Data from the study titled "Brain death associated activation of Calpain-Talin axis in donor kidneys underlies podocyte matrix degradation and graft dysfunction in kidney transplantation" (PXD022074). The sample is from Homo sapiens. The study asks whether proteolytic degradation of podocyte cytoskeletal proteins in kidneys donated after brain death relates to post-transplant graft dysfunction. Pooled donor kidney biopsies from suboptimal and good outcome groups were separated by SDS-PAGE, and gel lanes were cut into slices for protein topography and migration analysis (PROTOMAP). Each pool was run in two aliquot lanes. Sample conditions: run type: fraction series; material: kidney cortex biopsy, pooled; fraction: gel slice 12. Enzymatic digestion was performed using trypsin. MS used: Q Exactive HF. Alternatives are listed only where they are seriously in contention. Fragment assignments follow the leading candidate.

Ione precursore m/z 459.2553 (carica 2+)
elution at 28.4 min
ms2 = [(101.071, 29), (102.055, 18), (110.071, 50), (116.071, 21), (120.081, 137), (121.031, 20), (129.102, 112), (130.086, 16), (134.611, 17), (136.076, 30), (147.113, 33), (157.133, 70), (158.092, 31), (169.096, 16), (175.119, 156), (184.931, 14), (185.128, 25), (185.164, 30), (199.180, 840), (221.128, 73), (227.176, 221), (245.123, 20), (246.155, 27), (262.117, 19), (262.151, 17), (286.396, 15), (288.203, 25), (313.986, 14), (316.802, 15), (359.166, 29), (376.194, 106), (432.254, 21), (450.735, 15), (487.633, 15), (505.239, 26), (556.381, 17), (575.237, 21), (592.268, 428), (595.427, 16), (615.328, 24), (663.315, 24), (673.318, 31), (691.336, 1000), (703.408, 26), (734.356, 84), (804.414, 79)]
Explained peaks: 175.119 [y1 +R], 262.151 [y2 +S], 376.194 [y3 +N], 505.239 [y4 +E], 592.268 [y5 +S], 691.336 [y6 +V], 804.414 [y7 +I], 227.176 [b2 +LI], 158.092 [y1-17], 245.123 [y2-17], 359.166 [y3-17], 575.237 [y5-17], 199.180 [a2], 102.055 [Imm-E]
Interpretation: LIVSENSR
Conf.: 99%
Mods: none
Theoretical neutral mass: 916.4978 Da
Matched intensity: 73%
Cleavages seen: 7 of 7
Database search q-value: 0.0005
Observed mass: 916.496 Da